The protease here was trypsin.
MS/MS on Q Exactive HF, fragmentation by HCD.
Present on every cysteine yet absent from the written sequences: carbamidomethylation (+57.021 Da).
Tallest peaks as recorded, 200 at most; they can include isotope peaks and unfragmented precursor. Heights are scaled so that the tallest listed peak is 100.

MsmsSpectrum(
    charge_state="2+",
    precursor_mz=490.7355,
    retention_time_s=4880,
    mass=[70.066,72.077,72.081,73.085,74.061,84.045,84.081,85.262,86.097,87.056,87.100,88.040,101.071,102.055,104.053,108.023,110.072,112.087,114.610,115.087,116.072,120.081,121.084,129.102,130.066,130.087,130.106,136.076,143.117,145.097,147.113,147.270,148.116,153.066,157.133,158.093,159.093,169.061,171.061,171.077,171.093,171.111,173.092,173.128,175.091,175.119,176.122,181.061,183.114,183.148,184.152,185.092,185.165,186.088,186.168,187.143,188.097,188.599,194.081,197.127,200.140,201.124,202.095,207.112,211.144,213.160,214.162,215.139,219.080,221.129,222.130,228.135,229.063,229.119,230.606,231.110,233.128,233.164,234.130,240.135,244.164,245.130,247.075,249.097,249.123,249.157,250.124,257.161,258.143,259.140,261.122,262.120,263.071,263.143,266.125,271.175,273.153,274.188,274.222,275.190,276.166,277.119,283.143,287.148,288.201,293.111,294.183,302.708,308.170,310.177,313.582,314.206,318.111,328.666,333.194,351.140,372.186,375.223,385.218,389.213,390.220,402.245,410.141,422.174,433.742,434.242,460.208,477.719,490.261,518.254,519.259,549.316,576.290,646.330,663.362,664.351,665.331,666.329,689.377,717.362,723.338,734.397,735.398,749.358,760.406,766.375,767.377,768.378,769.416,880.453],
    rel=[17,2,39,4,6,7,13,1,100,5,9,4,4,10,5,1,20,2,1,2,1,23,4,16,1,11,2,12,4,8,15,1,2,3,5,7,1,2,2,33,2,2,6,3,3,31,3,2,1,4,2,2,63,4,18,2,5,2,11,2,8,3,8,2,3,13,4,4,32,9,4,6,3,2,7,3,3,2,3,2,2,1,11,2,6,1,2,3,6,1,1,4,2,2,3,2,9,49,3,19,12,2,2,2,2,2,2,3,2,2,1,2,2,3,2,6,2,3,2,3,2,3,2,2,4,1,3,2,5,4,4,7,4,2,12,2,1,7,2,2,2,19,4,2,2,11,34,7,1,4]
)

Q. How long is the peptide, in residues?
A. The peptide is 8 residues long.

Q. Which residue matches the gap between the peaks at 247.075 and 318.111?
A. The difference is 71.036, which corresponds to alanine (A), residue mass 71.037.

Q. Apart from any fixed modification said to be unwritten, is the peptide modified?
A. No.

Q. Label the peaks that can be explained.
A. Imm-L/I (86.097); Imm-N (87.056); Imm-L/I 13C (87.100); a1+ (88.040); Imm-M (104.053); Imm-R-NH3 (112.087); Imm-F (120.081); Imm-F 13C (121.084); y1-NH3+ (158.093); y1+ (175.119); y1+ 13C (176.122); a2+ (219.080); b2-H2O+ (229.063); b2+ (247.075); y2-NH3+ (271.175); y2+ (288.201); b3+ (318.111); y3-NH3+ (385.218); y3+ (402.245); y4+ (549.316); y5-NH3+ (646.330); y5+ (663.362); y6-NH3+ (717.362); y6+ (734.397); y6+ 13C (735.398)

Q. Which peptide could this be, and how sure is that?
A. DMANFNIR, 99%

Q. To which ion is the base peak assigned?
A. The peak at m/z 86.097 is assigned to Imm-L/I, which represents the immonium ion of leucine or isoleucine.

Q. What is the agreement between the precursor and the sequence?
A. Theoretical m/z = 490.7346, thus error = +1.9 ppm.

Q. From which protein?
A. Long-chain-fatty-acid--CoA ligase (acs-13, V6CLI5, Caenorhabditis elegans), residues 429 to 436.